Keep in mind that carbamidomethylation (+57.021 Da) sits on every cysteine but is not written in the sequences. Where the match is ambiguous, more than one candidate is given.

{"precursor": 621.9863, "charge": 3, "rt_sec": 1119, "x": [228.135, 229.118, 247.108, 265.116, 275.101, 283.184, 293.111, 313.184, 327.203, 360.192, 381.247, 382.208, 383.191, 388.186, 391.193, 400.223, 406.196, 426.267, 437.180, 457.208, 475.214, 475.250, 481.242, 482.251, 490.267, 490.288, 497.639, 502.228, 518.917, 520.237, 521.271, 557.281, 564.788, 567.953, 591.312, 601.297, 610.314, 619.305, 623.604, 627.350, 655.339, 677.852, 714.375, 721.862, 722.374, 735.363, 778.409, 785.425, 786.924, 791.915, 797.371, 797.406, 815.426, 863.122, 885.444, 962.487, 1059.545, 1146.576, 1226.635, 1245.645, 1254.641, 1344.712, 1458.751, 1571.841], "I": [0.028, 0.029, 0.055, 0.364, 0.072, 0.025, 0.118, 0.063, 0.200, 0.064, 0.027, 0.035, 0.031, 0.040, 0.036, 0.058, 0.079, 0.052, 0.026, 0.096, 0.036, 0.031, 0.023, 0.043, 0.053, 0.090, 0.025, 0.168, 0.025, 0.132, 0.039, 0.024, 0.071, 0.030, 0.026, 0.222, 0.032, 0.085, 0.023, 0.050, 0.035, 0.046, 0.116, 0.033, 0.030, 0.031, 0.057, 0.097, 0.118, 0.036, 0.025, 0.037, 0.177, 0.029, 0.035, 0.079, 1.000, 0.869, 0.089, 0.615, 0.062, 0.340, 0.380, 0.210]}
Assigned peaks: {"228.14": "LN internal", "265.12": "a2", "275.10": "b2-18", "293.11": "b2", "313.18": "NVV internal", "327.20": "LNV internal", "388.19": "b3-18", "391.19": "YLN internal", "406.20": "b3", "426.27": "LNVV internal", "481.24": "HETL internal", "490.27": "YLNV internal", "490.29": "y4", "502.23": "b4-18", "520.24": "b4", "521.27": "y9-18^2+", "564.79": "y10-18^2+", "591.31": "a5", "601.30": "b5-18", "610.31": "y5-17", "619.31": "b5", "627.35": "y5", "714.38": "y6", "797.41": "y7-18", "815.43": "y7", "885.44": "b8-17", "962.49": "y8", "1059.55": "y9", "1146.58": "y10", "1245.65": "y11", "1344.71": "y12", "1458.75": "y13", "1571.84": "y14"}
Top hit: EYLNVVSPFTSHETLK (prob. 0.99)
Modifications: none | Formula: C85H130N20O27 | Calculated mass: 1862.9414 Da | Error: -2.3 ppm | Bond coverage: 11 of 15 | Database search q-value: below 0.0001 | Organism: Saccharomyces cerevisiae

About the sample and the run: The sample under study is from Saccharomyces cerevisiae. The sample: strain: BY4741; material: isolated vacuoles; genotype: vps35 deletion; time: stationary phase. Digestion of the proteins employed trypsin. Run on timsTOF Pro.